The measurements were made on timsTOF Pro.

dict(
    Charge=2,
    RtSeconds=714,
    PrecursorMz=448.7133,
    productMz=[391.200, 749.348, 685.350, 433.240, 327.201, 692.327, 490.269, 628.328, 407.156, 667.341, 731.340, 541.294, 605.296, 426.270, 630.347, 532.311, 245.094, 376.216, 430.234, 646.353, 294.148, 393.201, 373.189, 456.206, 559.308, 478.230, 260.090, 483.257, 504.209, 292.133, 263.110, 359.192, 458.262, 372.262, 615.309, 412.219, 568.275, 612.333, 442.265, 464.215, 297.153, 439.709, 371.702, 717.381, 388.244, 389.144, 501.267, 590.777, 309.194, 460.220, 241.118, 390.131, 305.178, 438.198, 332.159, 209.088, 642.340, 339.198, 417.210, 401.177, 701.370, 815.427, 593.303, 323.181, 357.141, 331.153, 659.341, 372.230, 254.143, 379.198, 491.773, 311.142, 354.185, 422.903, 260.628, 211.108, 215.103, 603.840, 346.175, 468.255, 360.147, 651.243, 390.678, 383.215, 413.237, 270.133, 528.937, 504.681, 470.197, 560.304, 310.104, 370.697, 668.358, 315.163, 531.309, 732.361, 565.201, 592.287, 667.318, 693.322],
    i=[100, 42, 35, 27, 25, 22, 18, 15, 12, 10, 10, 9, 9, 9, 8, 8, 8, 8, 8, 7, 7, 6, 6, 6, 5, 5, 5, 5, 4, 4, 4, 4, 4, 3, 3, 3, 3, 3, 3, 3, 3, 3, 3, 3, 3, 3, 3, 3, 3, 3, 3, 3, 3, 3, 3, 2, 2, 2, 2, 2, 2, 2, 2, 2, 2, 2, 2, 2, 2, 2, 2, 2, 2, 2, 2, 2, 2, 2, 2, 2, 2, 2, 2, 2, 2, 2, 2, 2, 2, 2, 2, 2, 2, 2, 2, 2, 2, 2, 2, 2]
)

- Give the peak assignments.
  * 294.15 = y2
* 391.20 = y3
* 490.27 = y4
* 605.30 = y5
* 692.33 = y6
* 749.35 = y7
* 407.16 = b4
* 327.20 = y3-CH4SO
* 373.19 = y3-H2O
* 426.27 = y4-CH4SO
* 541.29 = y5-CH4SO
* 628.33 = y6-CH4SO
* 685.35 = y7-CH4SO
* 731.34 = y7-H2O
* 389.14 = b4-H2O
* 439.71 = precursor-H2O^2
* 260.09 = GSD internal

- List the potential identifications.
  FGSDVPM[+15.9949]K
Reliability: 99%

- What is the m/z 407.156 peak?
  Identity of m/z 407.156: b4 - the first 4 residues (FGSD), charge 1+.

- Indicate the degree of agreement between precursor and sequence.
  m/z (calc) = 448.7128; error = +1.2 ppm.

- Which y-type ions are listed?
  y2, y3, y4, y5, y6 and y7.

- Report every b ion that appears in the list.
  b4.